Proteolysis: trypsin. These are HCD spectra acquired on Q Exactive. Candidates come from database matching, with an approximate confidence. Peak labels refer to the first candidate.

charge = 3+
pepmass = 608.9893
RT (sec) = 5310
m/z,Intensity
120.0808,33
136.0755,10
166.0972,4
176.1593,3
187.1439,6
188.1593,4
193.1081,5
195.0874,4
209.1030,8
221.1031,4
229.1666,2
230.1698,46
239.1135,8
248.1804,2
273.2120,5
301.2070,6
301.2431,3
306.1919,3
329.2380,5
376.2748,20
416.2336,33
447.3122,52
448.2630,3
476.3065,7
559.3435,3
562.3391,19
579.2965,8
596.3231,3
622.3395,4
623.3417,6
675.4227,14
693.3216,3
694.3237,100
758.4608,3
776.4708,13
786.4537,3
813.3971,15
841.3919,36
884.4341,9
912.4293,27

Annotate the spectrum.
y(1) +K(tmt) 376.2748, y(2) +A 447.3122, y(3) +D 562.3391, y(4) +L 675.4227, y(5) +T 776.4708, b(1) +(tmt)-A 301.2070, b(2) +D 416.2336, b(3) +Y 579.2965, b(4) +D 694.3237, b(5) +F 841.3919, b(6) +A 912.4293, y(5)-H2O 758.4608, y(6)-H2O++ 448.2630, a(1) 273.2120, a(5) 813.3971, a(6) 884.4341, internal AH 209.1030, internal HT-H2O 221.1031, internal HT 239.1135, immonium F 120.0808, immonium Y 136.0755, cleaved tag 230.1698

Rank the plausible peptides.
  (tmt)-ADYDFAHTLDAK(tmt) (99%)

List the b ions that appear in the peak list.
b1, b2, b3, b4, b5 and b6.